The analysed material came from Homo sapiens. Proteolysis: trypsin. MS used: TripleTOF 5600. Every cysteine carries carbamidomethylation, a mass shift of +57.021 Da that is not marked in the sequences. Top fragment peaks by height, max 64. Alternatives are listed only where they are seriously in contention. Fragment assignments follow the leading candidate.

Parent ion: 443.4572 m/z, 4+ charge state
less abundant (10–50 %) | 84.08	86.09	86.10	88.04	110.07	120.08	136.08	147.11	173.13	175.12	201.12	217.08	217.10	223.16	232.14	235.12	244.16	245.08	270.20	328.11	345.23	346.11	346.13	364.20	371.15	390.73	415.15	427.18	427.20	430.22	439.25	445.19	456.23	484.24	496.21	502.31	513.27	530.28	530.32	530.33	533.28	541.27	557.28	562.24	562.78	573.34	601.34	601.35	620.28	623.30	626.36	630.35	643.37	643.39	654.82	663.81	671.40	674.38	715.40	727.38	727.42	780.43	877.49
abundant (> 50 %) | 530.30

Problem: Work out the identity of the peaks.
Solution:
110.07	Imm-H
173.13	int(TV-CO)
175.12	y_1
201.12	int(TV)
217.08	a_2
232.14	y_2
245.08	b_2
328.11	b_3-H2O
345.23	y_3
346.13	b_3
390.73	y_7^2
427.18	b_4-H2O
439.25	y_8^2
445.19	b_4
513.27	y_5-NH3
530.30	y_5
533.28	int(PHIAN)
562.78	y_10^2
626.36	y_6-NH3
643.39	y_6
654.82	y_12-H2O^2
663.81	y_12^2
877.49	y_8

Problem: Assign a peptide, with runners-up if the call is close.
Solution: DETVSDCSPHIANIGR
Probability correct: 99%